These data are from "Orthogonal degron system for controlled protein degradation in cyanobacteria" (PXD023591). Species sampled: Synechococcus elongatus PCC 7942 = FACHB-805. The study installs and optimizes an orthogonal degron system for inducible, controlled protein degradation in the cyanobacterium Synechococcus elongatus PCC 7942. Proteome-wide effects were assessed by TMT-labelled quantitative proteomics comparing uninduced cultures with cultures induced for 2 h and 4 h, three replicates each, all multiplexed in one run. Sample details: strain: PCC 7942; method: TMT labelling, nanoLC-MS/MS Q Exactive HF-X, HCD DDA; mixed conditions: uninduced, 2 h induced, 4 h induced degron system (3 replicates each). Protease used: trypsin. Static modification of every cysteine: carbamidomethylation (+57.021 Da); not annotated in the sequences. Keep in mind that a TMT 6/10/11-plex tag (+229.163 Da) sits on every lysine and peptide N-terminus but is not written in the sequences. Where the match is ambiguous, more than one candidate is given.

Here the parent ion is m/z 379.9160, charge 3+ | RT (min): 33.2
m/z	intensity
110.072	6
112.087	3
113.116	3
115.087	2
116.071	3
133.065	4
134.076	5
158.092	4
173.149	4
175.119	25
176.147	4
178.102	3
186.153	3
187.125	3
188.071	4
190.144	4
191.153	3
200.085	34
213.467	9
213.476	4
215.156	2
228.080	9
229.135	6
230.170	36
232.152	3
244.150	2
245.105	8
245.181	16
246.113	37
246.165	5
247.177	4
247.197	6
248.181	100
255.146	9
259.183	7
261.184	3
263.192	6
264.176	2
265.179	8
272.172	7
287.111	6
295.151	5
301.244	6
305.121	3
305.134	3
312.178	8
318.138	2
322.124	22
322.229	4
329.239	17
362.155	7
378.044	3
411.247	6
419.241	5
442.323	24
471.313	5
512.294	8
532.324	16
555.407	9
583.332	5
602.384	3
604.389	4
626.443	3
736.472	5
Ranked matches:
* VLLATVHR (0.99)
Monoisotopic mass: 1136.7233 Da; Share of listed intensity explained: 29%; Backbone bonds with an ion: 7 of 7; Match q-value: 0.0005; Organism: Synechococcus elongatus
Fragment matches:
110.072  immonium H
112.087  immonium R-NH3
158.092  y1-NH3
175.119  y1
230.170  intact tag
295.151  y2-NH3
301.244  a1
312.178  y2
329.239  b1
411.247  y3
442.323  b2
512.294  y4
555.407  b3
583.332  y5
626.443  b4